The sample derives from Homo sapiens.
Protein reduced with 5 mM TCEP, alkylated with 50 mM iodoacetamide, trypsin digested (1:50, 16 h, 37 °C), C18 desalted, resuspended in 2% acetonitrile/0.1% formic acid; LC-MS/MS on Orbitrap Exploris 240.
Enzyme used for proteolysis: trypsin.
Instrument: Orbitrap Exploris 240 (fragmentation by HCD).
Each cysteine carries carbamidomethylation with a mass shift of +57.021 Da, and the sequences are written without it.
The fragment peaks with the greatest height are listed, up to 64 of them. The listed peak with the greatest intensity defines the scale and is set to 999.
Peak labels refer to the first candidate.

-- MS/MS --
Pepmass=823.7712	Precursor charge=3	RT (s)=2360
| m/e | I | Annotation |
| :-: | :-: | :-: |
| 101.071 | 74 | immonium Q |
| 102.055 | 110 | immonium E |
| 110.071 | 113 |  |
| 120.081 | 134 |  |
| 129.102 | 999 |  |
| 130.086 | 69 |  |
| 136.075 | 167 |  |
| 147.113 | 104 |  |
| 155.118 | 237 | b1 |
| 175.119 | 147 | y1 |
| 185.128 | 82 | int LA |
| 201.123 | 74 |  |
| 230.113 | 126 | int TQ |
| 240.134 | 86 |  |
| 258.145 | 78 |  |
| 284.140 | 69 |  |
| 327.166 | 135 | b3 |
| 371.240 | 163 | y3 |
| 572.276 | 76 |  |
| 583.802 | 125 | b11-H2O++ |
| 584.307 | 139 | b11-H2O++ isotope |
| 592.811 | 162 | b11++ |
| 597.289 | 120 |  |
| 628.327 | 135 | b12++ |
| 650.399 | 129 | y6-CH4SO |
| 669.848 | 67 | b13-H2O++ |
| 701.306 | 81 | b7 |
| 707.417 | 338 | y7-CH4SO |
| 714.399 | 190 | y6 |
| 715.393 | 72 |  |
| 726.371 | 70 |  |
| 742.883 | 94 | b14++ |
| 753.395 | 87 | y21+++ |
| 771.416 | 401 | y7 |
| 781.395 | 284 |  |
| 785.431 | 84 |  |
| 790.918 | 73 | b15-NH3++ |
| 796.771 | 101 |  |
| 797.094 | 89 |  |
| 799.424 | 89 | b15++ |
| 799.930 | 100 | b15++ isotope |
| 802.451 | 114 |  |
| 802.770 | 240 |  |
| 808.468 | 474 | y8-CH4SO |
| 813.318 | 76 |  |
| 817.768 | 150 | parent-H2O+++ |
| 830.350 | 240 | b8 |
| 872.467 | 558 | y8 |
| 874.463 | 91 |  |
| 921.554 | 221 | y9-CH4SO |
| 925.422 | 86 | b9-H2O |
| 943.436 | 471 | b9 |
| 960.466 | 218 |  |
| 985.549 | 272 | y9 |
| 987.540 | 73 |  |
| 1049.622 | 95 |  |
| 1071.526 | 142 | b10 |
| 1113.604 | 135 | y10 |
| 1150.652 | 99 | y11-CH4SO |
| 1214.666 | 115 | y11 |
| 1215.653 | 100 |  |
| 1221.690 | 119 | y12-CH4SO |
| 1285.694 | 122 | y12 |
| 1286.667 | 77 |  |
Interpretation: [Delta:H(2)C(2)]-KGDSSAEELKLATQLTGPVM[Oxidation]PVR
Probability correct: 0.80